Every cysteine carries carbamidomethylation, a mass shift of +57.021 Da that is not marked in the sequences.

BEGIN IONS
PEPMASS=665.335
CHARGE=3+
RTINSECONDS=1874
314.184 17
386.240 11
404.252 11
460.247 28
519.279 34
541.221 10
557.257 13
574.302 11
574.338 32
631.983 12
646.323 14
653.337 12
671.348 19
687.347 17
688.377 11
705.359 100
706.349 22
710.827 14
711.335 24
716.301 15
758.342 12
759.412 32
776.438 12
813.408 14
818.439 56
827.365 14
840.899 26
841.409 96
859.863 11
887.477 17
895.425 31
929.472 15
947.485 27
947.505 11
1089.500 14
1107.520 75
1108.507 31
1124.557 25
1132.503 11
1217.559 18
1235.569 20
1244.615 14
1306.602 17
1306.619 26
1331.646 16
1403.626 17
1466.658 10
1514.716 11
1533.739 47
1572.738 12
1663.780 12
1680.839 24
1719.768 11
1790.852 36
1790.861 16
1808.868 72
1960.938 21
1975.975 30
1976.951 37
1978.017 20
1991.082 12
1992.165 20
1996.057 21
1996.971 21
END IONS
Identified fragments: 404.252 -> y3; 519.279 -> y4; 705.359 -> y5; 818.439 -> y6; 947.485 -> y7; 1107.520 -> y8; 1235.569 -> y9; 1306.602 -> y10; 710.827 -> y11^2; 1533.739 -> y12; 840.899 -> y13^2; 1808.868 -> y14; 646.323 -> y15^3; 314.184 -> b3; 574.338 -> b5; 688.377 -> b6; 759.412 -> b7; 887.477 -> b8; 1719.768 -> b14; 386.240 -> y3-H2O; 687.347 -> y5-H2O; 929.472 -> y7-H2O; 1089.500 -> y8-H2O; 1217.559 -> y9-H2O; 1403.626 -> y11-NH3; 1663.780 -> y13-NH3; 1790.852 -> y14-H2O; 671.348 -> b6-NH3; 1572.738 -> b13-H2O; 711.335 -> y11^2 M+1
Putative peptide: GKQFINAQCEIWDEKK - 0.99
PTMs: only the fixed ones; Chemical formula: C88H136N24O27S; Bonds covered: 14 of 15; From protein: PaaI family thioesterase (D1632_03010, A0A3M7LH84); Protein positions: 110-125; Organism: Chryseobacterium nematophagum; Stretches of unproven order: none

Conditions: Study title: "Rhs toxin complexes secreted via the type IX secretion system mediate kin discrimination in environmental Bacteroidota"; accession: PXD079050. The analysed material came from Chryseobacterium nematophagum. The sample: material: culture supernatant (secreted proteins); time: overnight culture; extract: TCA precipitation. Protease for the digest: trypsin. Measured on timsTOF HT.